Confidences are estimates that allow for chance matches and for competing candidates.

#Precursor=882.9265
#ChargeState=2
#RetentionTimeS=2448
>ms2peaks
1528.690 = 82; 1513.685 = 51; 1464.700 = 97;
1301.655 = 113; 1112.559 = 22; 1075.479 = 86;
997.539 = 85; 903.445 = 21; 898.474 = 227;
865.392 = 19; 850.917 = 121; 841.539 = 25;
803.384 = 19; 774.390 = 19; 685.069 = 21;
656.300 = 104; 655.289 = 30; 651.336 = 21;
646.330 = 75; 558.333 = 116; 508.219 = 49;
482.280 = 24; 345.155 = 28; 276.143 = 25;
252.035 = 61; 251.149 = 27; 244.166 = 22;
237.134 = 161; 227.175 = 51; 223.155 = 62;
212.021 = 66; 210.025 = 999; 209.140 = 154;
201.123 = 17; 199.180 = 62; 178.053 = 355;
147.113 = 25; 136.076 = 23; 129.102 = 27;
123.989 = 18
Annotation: y6 558.333 | y10 898.474 | y11 +V 997.539 | y12 +D 1112.559 | y16 1528.690 | b2 +HV 237.134 | y16-CH4SO 1464.700 | b3-H2O 276.143 | a2 209.140 | prec-CH4SO++ 850.917
Potential peptides:
#1 HVGPDM[Oxidation]DVPAGDIGVGGR, probability 0.90
Modified residues: oxidation on M6
Chemical formula: C73H117N23O26S
Monoisotopic mass: 1763.8261 Da
Mass error: +7.0 ppm
Share of listed intensity explained: 30%
Cleavages seen: 5 of 17
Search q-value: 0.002
Observed mass: 1763.838 Da
Stretches of unproven order: H1-V2, G3-M6, P9-D12, I13-R18

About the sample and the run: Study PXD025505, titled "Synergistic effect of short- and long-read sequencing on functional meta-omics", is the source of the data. Recorded for this sample: organism: human gut metagenome; material: feces; clinical group: healthy; extract: protein fraction from sequential DNA/RNA/protein extraction, in-gel tryptic digest. Protease for the digest: trypsin. Acquisition was done on Q Exactive HF.